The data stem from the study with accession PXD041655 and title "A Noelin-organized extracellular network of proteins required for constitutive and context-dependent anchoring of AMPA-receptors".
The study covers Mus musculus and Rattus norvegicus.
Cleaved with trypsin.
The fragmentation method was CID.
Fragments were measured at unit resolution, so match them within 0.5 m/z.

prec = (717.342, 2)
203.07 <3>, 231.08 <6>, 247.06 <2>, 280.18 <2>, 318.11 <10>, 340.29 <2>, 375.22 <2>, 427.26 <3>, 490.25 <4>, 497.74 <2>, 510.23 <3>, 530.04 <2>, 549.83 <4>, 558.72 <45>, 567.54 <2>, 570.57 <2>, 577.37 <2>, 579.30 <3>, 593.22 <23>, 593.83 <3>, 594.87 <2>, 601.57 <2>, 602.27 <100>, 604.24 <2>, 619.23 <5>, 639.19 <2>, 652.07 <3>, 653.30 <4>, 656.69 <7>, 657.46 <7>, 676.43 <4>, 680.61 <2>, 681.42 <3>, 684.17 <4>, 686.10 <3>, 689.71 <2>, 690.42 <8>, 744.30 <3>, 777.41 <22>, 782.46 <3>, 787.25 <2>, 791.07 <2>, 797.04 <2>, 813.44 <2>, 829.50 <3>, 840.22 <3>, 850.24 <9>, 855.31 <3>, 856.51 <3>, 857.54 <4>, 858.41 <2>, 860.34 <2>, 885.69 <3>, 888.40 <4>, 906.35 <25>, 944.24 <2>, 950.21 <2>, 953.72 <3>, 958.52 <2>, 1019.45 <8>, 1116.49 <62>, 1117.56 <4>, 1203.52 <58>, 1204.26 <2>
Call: MVSPIESAEDLS[+27.9949]K, 90%
Formula: C60H100N14O24S | Explained intensity: 75% | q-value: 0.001 | Observed mass: 1432.669 Da | Order taken from the database: M1-V2, L11-K13
Assigned peaks: 203.07 (a2) | 231.08 (b2) | 318.11 (b3) | 375.22 (y3) | 490.25 (y4) | 558.72 (y10(2+)) | 593.22 (y11-H2O(2+)) | 602.27 (y11(2+) or y5-NH3) | 619.23 (y5) | 639.19 (b6-H2O) | 690.42 (y6) | 744.30 (b7) | 777.41 (y7) | 888.40 (y8-H2O) | 906.35 (y8) | 1019.45 (y9) | 1116.49 (y10) | 1117.56 (y10+i) | 1203.52 (y11)